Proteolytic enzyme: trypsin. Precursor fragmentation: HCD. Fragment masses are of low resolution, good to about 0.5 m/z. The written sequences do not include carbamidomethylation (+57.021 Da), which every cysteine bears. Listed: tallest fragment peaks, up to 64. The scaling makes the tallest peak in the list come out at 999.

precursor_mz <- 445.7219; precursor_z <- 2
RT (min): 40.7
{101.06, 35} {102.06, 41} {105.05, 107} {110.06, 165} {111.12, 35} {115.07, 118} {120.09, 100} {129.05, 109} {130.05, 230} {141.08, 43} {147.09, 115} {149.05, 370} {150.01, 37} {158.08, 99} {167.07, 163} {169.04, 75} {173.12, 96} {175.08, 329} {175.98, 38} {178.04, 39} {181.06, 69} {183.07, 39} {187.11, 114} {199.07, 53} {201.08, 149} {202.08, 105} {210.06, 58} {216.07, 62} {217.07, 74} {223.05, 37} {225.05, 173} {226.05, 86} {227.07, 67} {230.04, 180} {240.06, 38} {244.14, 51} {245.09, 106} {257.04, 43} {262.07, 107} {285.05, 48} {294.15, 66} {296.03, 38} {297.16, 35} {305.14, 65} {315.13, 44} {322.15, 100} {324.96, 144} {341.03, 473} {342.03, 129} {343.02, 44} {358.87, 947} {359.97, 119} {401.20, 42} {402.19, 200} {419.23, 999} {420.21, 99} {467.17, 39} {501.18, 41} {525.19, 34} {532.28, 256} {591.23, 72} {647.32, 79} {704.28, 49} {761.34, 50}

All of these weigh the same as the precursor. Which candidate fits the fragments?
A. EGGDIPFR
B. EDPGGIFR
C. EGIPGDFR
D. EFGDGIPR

Answer: A

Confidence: very strong, 99%
Interpreted peaks: 102.06 (a1); 120.09 (imm. F); 158.08 (y1-NH3); 169.04 (b2-H2O); 175.08 (y1); 187.11 (b2); 216.07 (a3); 244.14 (b3); 305.14 (y2-NH3); 322.15 (y2); 341.03 (b4-H2O); 401.20 (y3-H2O); 402.19 (y3-NH3); 419.23 (y3); 420.21 (y3 isotope); 532.28 (y4); 647.32 (y5); 704.28 (y6); 761.34 (y7)